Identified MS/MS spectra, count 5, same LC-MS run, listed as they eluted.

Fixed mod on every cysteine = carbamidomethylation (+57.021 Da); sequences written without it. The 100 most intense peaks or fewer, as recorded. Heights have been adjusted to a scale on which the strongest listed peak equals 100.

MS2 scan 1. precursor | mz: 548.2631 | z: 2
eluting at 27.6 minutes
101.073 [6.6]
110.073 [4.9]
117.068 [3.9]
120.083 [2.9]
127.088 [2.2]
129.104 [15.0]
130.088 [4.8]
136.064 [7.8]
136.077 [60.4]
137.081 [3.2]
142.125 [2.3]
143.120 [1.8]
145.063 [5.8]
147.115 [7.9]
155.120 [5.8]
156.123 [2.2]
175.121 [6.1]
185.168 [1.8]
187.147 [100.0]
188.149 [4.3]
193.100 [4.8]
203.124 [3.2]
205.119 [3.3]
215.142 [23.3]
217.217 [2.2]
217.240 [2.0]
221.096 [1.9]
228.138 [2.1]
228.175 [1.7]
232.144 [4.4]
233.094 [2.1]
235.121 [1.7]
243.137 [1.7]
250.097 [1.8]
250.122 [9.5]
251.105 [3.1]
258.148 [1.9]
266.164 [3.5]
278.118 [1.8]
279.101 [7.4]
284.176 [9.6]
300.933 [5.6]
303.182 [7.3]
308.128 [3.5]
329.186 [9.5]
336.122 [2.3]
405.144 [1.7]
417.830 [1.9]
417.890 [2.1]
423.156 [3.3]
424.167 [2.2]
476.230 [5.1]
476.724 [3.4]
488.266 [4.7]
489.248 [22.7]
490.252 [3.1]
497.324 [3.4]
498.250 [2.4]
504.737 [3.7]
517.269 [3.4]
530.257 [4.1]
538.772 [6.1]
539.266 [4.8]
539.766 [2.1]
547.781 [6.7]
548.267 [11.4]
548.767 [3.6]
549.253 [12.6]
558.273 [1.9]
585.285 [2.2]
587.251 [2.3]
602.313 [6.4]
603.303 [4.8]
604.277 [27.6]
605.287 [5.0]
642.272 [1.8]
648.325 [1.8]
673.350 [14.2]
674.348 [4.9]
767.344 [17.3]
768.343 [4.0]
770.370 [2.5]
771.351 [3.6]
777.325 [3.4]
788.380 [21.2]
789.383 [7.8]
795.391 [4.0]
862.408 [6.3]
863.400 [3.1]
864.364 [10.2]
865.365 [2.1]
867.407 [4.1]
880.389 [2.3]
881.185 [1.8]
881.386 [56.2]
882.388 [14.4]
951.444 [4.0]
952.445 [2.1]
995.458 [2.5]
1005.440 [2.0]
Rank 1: TINYN(+0.98)GEQR, 0.99
Precursor error: +11.3 ppm
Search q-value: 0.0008
Neutral mass: 1094.512 Da
Residues the ladder does not order: T1-I2, G6-E7
Peak identities: imm Q (101.073), imm Y (136.077), imm Y M+1 (137.081), y1 (175.121), a2 (187.147), a2 M+1 (188.149), b2 (215.142), int. IN (228.138), int. NY-CO (250.122), int. YN(+0.98)-CO (251.105), int. NY (278.118), int. YN(+0.98) (279.101), y2 (303.182), b3 (329.186), int. YN(+0.98)G (336.122), y4 (489.248), y4 M+1 (490.252), p++ (548.267), p++ M+1 (548.767), y5-NH3 (587.251), y5 (604.277), y6 (767.344), y6 M+1 (768.343), y7-NH3 (864.364), y7-NH3 M+1 (865.365), y7 (881.386), y7 M+1 (882.388)

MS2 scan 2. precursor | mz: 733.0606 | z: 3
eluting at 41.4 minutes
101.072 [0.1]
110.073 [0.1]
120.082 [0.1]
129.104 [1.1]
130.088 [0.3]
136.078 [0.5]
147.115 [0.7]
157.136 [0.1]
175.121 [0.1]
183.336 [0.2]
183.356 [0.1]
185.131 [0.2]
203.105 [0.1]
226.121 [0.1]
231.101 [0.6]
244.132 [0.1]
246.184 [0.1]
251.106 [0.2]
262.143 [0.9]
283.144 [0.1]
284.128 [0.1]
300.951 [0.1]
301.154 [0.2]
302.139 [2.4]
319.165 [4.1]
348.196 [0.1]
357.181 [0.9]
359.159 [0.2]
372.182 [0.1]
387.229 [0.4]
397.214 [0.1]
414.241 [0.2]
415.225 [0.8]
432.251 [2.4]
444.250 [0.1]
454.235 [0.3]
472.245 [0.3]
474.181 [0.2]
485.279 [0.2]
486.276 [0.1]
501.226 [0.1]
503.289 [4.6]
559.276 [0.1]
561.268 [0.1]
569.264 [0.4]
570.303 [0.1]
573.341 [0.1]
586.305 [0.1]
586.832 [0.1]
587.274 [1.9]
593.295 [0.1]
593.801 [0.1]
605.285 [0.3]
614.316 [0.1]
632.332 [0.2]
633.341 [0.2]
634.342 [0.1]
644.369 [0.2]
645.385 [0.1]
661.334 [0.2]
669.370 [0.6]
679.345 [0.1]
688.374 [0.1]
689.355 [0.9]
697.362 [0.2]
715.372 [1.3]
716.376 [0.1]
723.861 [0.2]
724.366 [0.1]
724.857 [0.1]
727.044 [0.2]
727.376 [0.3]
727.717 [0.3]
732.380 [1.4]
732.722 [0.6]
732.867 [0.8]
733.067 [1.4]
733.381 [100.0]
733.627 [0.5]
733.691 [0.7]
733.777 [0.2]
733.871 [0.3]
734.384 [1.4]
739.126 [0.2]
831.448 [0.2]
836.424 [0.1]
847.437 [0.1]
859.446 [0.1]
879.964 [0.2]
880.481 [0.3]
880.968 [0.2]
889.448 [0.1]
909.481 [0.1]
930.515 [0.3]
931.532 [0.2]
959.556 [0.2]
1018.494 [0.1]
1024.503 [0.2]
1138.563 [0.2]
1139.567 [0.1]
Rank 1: DTLRPTFVKNDGNTEVYVK selected as M+1, 0.90
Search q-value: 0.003
Neutral mass: 2196.160 Da (M+1 peak)
Residues the ladder does not order: D1-R4, P5-F7, G12-Y17
Peak identities: imm F (120.082), y1-H2O (129.104), y1-NH3 (130.088), imm Y (136.078), y1 (147.115), y2 (246.184), b4 (486.276), y10-NH3++ (561.268), b10++ (586.832), p-NH3+++ (727.044), p-NH3+++ M+1 (727.376), p-NH3+++ M+2 (727.717), p+++ (732.722), b7 (831.448), y15-NH3++ (847.437), y8 (909.481), b8 (930.515), y9 (1024.503), y10 (1138.563), y10 M+1 (1139.567)

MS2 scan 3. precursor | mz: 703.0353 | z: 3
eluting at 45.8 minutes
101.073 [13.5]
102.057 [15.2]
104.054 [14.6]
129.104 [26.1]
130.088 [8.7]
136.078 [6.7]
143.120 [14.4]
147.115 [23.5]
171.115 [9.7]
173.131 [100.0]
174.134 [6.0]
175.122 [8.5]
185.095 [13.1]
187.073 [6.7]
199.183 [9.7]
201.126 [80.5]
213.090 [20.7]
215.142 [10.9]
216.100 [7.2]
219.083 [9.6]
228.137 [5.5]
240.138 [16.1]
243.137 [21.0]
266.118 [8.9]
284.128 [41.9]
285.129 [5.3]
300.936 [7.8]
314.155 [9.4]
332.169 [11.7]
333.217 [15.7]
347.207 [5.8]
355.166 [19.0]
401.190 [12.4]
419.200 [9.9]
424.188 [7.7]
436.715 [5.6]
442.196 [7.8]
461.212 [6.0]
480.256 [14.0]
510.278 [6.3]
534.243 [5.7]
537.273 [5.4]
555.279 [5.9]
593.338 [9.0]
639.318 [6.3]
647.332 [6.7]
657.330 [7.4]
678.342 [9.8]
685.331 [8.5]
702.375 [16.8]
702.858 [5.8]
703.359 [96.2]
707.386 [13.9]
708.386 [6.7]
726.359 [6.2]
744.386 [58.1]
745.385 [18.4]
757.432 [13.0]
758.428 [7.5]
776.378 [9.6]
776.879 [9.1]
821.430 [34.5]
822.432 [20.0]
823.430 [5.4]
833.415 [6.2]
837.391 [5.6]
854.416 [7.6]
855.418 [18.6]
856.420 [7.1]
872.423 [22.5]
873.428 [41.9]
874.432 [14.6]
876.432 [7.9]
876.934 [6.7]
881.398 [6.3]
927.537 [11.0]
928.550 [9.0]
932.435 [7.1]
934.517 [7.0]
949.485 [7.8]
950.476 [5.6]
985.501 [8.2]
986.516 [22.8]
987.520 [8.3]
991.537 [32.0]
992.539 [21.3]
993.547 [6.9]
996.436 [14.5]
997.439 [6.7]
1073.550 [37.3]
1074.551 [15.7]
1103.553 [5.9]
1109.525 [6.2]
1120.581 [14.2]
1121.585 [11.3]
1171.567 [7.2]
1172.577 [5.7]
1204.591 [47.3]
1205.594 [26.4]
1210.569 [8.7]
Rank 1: EKGLNDSQLEGLNNLM(+15.99)SVK selected as M+2, 0.99
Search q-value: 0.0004
Neutral mass: 2106.084 Da (M+2 peak)
Residues the ladder does not order: E1-D6, S7-Q8, S17-V18
Peak identities: imm Q (101.073), a1 (102.057), imm M (104.054), y1-H2O (129.104), y1-NH3 (130.088), y1 (147.115), b2-H2O (240.138), y3 (333.217), b8++ (436.715), y4 (480.256), y5 (593.338), b6-H2O (639.318), b6 (657.330), y6 (707.386), y6 M+1 (708.386), b7-H2O (726.359), y7-CH4SO (757.432), y7 (821.430), y7 M+1 (822.432), y7 M+2 (823.430), b8-H2O (854.416), b8-H2O M+1 (855.418), b8-H2O M+2 (856.420), b8 (872.423), b8 M+1 (873.428), b8 M+2 (874.432), y9-CH4SO (927.537), y8 (934.517), b9 (985.501), y9 (991.537), y9 M+1 (992.539), y9 M+2 (993.547), y10-NH3 (1103.553), y10 (1120.581), y10 M+1 (1121.585), b11 (1171.567), b11 M+1 (1172.577)

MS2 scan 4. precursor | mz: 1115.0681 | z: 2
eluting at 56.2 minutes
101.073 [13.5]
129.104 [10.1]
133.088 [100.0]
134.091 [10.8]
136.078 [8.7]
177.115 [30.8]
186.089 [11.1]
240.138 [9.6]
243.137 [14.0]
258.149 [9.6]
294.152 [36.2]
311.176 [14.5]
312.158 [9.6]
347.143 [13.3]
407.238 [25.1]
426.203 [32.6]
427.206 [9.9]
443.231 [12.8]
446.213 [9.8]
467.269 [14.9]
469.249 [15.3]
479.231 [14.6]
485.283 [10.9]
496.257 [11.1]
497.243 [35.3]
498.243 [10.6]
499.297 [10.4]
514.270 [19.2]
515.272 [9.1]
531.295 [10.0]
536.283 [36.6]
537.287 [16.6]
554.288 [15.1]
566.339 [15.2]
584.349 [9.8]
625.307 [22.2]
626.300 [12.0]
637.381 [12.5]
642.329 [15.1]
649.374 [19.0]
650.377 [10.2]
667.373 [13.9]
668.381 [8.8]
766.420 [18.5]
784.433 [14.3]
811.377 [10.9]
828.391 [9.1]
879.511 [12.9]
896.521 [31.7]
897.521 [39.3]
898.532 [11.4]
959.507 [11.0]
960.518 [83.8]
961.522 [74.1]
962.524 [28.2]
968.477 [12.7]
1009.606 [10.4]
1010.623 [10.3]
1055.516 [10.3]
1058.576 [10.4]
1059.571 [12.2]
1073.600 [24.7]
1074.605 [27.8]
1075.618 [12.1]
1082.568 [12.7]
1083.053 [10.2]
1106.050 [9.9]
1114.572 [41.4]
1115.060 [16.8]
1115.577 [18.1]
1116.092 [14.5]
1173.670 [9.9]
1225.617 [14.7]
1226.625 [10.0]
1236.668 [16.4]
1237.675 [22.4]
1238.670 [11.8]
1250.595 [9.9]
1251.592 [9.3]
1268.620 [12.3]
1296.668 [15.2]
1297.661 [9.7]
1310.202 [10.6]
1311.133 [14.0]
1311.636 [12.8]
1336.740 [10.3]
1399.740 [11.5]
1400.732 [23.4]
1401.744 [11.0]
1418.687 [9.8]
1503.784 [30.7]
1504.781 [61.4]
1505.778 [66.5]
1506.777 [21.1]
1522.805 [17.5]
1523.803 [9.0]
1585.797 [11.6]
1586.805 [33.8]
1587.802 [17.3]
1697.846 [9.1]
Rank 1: VGTANAQGEYYLPDVIEIM(+15.99)K selected as M+2, 0.99
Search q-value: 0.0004
Neutral mass: 2228.122 Da (M+2 peak)
Residues the ladder does not order: V1-T3, A4-N5, G8-E9, P13-V15, M19-K20
Peak identities: imm Q (101.073), a2 (129.104), imm Y (136.078), b3-H2O (240.138), b3 (258.149), y2 (294.152), b4-H2O (311.176), int. PDV (312.158), y3 (407.238), b5-NH3 (426.203), b5-NH3 M+1 (427.206), b5 (443.231), b6-H2O (496.257), b6-NH3 (497.243), b6-NH3 M+1 (498.243), b6 (514.270), b6 M+1 (515.272), y4 (536.283), y4 M+1 (537.287), int. PDVIE (554.288), b7-NH3 (625.307), b7 (642.329), y5 (649.374), y5 M+1 (650.377), int. PDVIEI (667.373), int. PDVIEI M+1 (668.381), b9-NH3 (811.377), b9 (828.391), y8-CH4SO (896.521), y8-CH4SO M+1 (897.521), y8-CH4SO M+2 (898.532), y8 (960.518), y8 M+1 (961.522), y8 M+2 (962.524), y9-CH4SO (1009.606), y19-H2O++ (1055.516), y9 (1073.600), y9 M+1 (1074.605), y9 M+2 (1075.618), y10 (1236.668), y10 M+1 (1237.675), y10 M+2 (1238.670), b12-NH3 (1250.595), b12-NH3 M+1 (1251.592), y11 (1399.740), y11 M+1 (1400.732), y11 M+2 (1401.744), y13 (1585.797), y13 M+1 (1586.805), y13 M+2 (1587.802)

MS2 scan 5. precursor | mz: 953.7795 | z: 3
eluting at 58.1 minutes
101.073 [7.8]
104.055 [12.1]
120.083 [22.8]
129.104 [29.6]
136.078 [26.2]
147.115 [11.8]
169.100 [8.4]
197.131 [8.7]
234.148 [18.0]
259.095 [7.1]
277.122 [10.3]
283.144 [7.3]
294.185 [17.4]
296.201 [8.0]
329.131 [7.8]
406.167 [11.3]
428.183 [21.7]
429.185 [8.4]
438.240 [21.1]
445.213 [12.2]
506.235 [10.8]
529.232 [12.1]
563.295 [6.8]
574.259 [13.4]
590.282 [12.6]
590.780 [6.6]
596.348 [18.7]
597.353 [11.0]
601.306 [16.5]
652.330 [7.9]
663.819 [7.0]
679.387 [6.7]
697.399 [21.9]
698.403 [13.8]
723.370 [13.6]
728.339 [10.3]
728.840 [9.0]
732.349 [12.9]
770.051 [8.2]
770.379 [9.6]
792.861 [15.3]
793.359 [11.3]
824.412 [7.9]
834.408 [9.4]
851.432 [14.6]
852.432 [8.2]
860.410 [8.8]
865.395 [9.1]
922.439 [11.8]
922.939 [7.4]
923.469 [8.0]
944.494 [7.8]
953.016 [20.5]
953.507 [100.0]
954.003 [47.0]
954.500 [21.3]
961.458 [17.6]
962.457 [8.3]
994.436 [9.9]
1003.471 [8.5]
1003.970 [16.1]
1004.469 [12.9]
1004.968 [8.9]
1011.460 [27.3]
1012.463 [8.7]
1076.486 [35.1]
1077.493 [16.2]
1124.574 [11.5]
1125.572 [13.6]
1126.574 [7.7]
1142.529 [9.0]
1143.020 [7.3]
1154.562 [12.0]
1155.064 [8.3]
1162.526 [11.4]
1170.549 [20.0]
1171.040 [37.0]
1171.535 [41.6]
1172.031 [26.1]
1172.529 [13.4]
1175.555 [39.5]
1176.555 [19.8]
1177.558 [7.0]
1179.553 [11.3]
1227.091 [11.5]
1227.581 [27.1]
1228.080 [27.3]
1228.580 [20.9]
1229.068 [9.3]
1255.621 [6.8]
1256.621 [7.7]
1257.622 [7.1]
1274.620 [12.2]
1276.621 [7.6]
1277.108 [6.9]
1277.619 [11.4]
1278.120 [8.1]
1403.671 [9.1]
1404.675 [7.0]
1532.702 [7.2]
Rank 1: QHLCLAQCPAFEEVVDTQMYGFSK selected as M+1, 0.99
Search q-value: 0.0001
Neutral mass: 2858.317 Da (M+1 peak)
Residues the ladder does not order: Q1-L5, P9-A10, G21-F22
Peak identities: a1 (101.073), imm M (104.055), imm F (120.083), y1-H2O (129.104), imm Y (136.078), y1 (147.115), int. PA (169.100), y2 (234.148), int. EE (259.095), int. FE (277.122), int. CPA (329.131), int. FEE (406.167), y4 (438.240), int. PAFE (445.213), b8++ (506.235), int. PAFEE (574.259), b10++ (590.282), b10++ M+1 (590.780), y5 (601.306), b5 (652.330), b11++ (663.819), b6 (723.370), b12++ (728.339), b12++ M+1 (728.840), y6 (732.349), b13++ (792.861), b13++ M+1 (793.359), b7-NH3 (834.408), b7 (851.432), b7 M+1 (852.432), y7 (860.410), y8 (961.458), y8 M+1 (962.457), b8-NH3 (994.436), b8 (1011.460), b8 M+1 (1012.463), y9 (1076.486), y9 M+1 (1077.493), b10-NH3 (1162.526), y10 (1175.555), y10 M+1 (1176.555), y10 M+2 (1177.558), b10 (1179.553), y11-H2O (1256.621), y11-H2O M+1 (1257.622), y11 (1274.620), y12 (1403.671), y12 M+1 (1404.675), y13 (1532.702)

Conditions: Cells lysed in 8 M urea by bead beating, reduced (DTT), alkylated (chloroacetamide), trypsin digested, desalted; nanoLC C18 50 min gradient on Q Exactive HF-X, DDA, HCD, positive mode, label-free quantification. The proteins underwent trypsin digestion. Acquisition details: instrument Q Exactive HF-X, fragmentation HCD.